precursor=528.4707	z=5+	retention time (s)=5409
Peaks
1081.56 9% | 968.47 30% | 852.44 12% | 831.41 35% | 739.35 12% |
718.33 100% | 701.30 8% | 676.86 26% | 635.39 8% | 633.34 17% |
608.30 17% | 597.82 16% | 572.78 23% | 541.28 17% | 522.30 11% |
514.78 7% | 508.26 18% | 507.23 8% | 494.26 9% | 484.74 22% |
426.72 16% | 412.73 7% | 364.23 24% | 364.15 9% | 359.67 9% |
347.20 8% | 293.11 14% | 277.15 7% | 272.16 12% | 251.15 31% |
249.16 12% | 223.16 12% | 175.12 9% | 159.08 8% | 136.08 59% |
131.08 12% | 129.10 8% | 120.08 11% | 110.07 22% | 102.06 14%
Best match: NKHEMVIYEAASAIIHLPNC[+57.0215]TAR
Conf.: 99%
Mods: carbamidomethylation on C20; Precursor mass error: +0.6 ppm; Explained intensity: 91%; Bonds covered: 15 of 22; Organism: Homo sapiens; Precursor neutral mass: 2637.317 Da; Order taken from the database: N1-V6, P18-N19, T21-A22
Fragment annotation:
| m/z | ion |
|---|---|
| 102.06 | imm. E |
| 110.07 | imm. H |
| 131.08 | int. AS-CO |
| 136.08 | imm. Y |
| 159.08 | int. AS |
| 175.12 | y1 |
| 223.16 | int. IH-CO |
| 249.16 | int. IY-CO |
| 251.15 | int. IH |
| 272.16 | int. SAI |
| 277.15 | int. IY |
| 293.11 | int. YE |
| 347.20 | y3 |
| 359.67 | y6^2 |
| 364.15 | int. YEA |
| 364.23 | int. IIH |
| 426.72 | b7^2 |
| 484.74 | y8^2 |
| 507.23 | y4 |
| 508.26 | b8^2 |
| 541.28 | y9^2 |
| 572.78 | b9^2 |
| 597.82 | y10^2 |
| 608.30 | b10^2 |
| 633.34 | y11^2 |
| 676.86 | y12^2 |
| 701.30 | y6-NH3 |
| 718.33 | y6 |
| 739.35 | b6 |
| 831.41 | y7 |
| 852.44 | b7 |
| 968.47 | y8 |
| 1081.56 | y9 |

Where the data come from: The sample is from Homo sapiens. Digestion protease: trypsin. The experiment used HCD for fragmentation.